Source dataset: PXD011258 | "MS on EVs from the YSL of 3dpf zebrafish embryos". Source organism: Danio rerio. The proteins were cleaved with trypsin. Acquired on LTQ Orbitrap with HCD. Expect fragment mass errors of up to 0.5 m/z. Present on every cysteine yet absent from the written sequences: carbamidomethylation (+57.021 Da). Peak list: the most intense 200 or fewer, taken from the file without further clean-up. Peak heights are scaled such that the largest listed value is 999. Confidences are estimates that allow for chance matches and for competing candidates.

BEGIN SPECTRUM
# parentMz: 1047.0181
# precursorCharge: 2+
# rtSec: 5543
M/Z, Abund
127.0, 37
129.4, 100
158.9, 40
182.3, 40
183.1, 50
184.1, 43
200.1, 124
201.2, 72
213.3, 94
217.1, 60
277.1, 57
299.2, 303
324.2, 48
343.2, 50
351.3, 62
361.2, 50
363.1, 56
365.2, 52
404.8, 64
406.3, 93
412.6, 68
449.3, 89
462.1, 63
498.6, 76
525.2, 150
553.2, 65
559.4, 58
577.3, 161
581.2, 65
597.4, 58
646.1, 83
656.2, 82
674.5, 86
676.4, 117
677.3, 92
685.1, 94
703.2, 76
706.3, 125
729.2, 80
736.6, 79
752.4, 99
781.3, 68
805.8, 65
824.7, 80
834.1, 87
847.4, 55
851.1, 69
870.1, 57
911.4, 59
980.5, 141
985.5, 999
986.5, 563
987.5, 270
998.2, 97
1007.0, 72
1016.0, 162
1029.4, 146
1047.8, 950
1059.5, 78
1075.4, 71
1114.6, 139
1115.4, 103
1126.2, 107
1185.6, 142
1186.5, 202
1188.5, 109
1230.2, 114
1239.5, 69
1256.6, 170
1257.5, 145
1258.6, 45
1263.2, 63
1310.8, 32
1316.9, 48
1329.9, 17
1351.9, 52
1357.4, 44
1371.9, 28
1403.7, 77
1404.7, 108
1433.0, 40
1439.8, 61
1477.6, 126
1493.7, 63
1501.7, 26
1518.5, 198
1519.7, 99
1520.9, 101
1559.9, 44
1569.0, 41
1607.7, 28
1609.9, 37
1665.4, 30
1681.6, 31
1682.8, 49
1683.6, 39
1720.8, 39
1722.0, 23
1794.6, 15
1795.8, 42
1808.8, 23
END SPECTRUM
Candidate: AQVLYDFAAEPGNNELSVR [99%]
Mods: none | Elemental formula: C92H141N25O31 | Precursor error: -0.4 ppm | Share of listed intensity explained: 29% | Species: Danio rerio | Observed mass: 2092.022 Da | Residues the ladder does not order: A1-Q2, L4-D6, P11-L16, S17-R19
Peak identities:
183.1 → b2-NH3
200.1 → b2
299.2 → b3
343.2 → y3-H2O
361.2 → y3
985.5 → y9
986.5 → y9+i
1114.6 → y10
1115.4 → y10+i
1185.6 → y11
1188.5 → b11-NH3
1256.6 → y12
1257.5 → y12+i
1403.7 → y13
1501.7 → y14-NH3